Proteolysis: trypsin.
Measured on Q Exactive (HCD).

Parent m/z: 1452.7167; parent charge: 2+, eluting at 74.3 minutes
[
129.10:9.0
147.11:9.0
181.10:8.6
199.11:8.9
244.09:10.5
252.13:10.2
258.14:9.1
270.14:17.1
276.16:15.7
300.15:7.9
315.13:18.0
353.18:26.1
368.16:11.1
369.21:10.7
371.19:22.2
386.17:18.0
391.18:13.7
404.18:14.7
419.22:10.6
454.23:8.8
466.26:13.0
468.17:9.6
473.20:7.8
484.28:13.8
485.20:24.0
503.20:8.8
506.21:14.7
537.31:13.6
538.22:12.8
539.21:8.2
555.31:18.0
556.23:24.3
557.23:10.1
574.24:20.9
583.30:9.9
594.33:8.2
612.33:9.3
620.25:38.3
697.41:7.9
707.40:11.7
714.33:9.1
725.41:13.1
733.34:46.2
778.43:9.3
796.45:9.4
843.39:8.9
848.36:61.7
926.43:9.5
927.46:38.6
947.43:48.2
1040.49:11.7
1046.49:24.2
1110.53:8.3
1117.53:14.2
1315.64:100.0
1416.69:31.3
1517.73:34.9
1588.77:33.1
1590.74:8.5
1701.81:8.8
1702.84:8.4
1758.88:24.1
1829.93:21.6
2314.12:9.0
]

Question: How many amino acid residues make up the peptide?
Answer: Number of residues: 30.

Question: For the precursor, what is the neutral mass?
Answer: 2903.419 Da, which is the difference m/z − 1.00728 multiplied by 2.

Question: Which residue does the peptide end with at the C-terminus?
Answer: Lysine (K)

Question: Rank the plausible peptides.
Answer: SSSAASTPTATLAGLATTPTAVVDLNDDEK, near certain, 99%

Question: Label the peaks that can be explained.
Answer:
129.10	y1-H2O
147.11	y1
181.10	TP-H2O internal
199.11	TP internal
244.09	b3-H2O
252.13	PTA-H2O internal
258.14	y2-H2O
270.14	PTA internal
276.16	y2
300.15	TPT internal
315.13	b4-H2O
369.21	PTAV internal
371.19	TPTA internal
386.17	b5-H2O
391.18	y3
404.18	b5
473.20	b6-H2O
484.28	PTATL internal
506.21	y4
555.31	PTATLA internal
574.24	b7-H2O
583.30	PTAVVD internal
620.25	y5
733.34	y6
843.39	b10-H2O
848.36	y7
947.43	y8
1046.49	y9
1117.53	y10
1315.64	y12
1416.69	y13
1517.73	y14
1588.77	y15
1758.88	y17
1829.93	y18

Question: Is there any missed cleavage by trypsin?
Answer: Missed sites: 0.

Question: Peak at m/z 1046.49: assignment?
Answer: The peak at m/z 1046.49 is the ion y9, which here means the last 9 residues (VVDLNDDEK), charge 1+.

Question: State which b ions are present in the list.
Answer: b5.

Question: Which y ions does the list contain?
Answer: y1, y2, y3, y4, y5, y6, y7, y8, y9, y10, y12, y13, y14, y15, y17 and y18.